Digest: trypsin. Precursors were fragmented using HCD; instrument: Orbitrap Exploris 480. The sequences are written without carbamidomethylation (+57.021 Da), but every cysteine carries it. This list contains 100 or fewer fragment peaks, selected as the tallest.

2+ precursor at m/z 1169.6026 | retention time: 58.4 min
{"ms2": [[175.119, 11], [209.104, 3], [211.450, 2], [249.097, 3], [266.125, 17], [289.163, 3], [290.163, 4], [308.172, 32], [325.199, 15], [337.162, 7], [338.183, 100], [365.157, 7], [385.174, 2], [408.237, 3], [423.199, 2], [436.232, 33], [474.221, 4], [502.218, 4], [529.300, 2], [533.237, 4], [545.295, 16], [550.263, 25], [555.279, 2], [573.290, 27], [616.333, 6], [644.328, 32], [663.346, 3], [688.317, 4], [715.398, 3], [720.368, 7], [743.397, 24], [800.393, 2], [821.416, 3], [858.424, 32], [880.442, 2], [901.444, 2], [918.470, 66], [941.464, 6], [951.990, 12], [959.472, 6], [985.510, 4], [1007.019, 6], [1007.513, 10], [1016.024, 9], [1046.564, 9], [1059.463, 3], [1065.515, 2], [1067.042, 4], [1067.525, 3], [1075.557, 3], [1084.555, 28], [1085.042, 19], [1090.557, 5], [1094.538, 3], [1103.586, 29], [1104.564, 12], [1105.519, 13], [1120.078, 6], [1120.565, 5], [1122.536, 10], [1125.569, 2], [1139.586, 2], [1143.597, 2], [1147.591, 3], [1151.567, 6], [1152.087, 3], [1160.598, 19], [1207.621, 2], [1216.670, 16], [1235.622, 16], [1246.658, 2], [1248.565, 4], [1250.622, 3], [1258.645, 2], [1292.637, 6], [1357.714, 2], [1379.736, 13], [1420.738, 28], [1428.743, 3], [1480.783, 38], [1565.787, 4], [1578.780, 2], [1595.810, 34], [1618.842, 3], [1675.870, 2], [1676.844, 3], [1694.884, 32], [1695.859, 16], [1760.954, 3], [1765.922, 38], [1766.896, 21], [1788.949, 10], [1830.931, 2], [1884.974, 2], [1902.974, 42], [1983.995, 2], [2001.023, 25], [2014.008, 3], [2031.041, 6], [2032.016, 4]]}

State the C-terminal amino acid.
That is arginine (R).

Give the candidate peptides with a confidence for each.
VAHQHAVDTYLGKPTGLPDYR (prob. 0.99)

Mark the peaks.
y1 = 175.119, internal AH = 209.104, internal HQ = 266.125, b3-H2O = 290.163, b3 = 308.172, internal AHQ = 337.162, y2 = 338.183, a4 = 408.237, internal HAVD = 423.199, b4 = 436.232, internal AHQH = 474.221, y4-NH3 = 533.237, a5 = 545.295, y4 = 550.263, b5-H2O = 555.279, b5 = 573.290, a6 = 616.333, b6 = 644.328, y5 = 663.346, a7 = 715.398, y6 = 720.368, b7 = 743.397, y7 = 821.416, b8 = 858.424, y8-NH3 = 901.444, y8 = 918.470, b9-H2O = 941.464, y17++ = 951.990, b9 = 959.472, y18-H2O++ = 1007.019, y18-NH3++ = 1007.513, y18++ = 1016.024, y9 = 1046.564, y19++ = 1084.555, a10 = 1094.538, y10 = 1103.586, b10-NH3 = 1105.519, y20++ = 1120.078, b10 = 1122.536, prec-H2O++ = 1160.598, a11 = 1207.621, y11 = 1216.670, b11 = 1235.622, b12 = 1292.637, y12 = 1379.736, b13 = 1420.738, y13 = 1480.783, y14-NH3 = 1578.780, y14 = 1595.810, b15 = 1618.842, b16 = 1675.870, y15 = 1694.884, a17 = 1760.954, y16 = 1765.922, b17 = 1788.949, y17-H2O = 1884.974, y17 = 1902.974, b19-NH3 = 1983.995, b19 = 2001.023, y18-NH3 = 2014.008, y18 = 2031.041

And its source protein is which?
Uncharacterized protein (A0A8R1WG29), residues 200 to 220; it is shared, with other genes numbering 1.

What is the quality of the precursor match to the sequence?
Error +1.7 ppm vs. calculated m/z 1169.6006.